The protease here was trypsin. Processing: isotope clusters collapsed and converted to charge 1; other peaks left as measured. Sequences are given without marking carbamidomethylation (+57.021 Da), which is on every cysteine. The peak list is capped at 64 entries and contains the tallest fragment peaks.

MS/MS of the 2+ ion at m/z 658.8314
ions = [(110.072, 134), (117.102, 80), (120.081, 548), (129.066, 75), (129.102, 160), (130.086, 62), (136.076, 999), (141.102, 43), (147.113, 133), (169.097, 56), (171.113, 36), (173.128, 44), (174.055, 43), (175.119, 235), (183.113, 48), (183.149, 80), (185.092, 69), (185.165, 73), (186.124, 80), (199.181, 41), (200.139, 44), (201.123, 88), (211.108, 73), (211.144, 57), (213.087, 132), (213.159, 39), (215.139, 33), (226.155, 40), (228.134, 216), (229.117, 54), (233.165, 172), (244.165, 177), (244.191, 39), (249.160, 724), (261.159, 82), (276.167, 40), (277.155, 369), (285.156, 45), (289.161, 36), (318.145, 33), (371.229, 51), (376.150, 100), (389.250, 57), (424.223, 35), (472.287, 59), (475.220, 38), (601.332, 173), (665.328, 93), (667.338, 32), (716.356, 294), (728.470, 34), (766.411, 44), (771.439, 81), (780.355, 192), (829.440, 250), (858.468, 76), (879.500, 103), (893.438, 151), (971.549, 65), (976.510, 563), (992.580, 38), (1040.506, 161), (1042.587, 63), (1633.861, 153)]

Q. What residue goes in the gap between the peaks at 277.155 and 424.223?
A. The distance between the peaks is 147.068, which fits the residue mass of phenylalanine (F), 147.068.

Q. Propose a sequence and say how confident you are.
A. YLFLDEM(ox)LTR 99%

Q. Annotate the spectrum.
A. 120.081 (immonium F); 136.076 (immonium Y); 175.119 (y1); 201.123 (internal LD-CO); 215.139 (internal LT); 229.117 (internal LD); 233.165 (internal LF-CO); 249.160 (a2); 261.159 (internal LF); 276.167 (y2); 277.155 (b2); 389.250 (y3); 424.223 (b3); 472.287 (y4-CH4SO); 601.332 (y5-CH4SO); 665.328 (y5); 716.356 (y6-CH4SO); 780.355 (y6); 829.440 (y7-CH4SO); 893.438 (y7); 976.510 (y8-CH4SO); 1040.506 (y8)

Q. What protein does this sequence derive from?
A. BAG domain-containing protein Samui isoform X2 (LOC118264804, A0A9R0CY41, Spodoptera frugiperda), residues 417 to 426; it is shared, with other genes numbering 2.

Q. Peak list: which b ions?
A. b2 and b3.

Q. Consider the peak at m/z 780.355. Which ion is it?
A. The identity of the m/z 780.355 peak is y6: the last 6 residues (DEMLTR), charge 1+.